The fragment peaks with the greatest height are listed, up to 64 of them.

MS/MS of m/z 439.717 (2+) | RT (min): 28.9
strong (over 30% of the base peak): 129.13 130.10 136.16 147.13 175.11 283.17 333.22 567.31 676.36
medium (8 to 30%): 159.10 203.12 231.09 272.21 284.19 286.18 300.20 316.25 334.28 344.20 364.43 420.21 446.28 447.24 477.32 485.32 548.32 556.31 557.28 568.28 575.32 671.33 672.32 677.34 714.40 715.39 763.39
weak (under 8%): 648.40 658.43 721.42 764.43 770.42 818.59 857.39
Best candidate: DSTEIWK
P(correct): 90%
PTMs: none; Molecular formula: C39H59N9O14; Monoisotopic mass: 877.4181 Da; Intensity explained: 10%; Cleavages seen: 4 of 6; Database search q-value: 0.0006; From protein: 18S rRNA aminocarboxypropyltransferase (Tsr3, Q5HZH2); Location: 309-315; Species: Mus musculus; Order taken from the database: I5-K7
Marked peaks: y3 446.28 | y4 575.32 | y5 676.36 | y6 763.39

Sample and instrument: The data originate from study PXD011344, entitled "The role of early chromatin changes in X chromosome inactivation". Organism of origin: Mus musculus. Experimental condition: strain: TX1072 female embryonic stem cell line or derived clone; material: embryonic stem cell nuclear extract; extract: anti-FLAG immunoprecipitation, on-bead digest. Protease used: trypsin. Spectra from Orbitrap Fusion, fragmentation method HCD.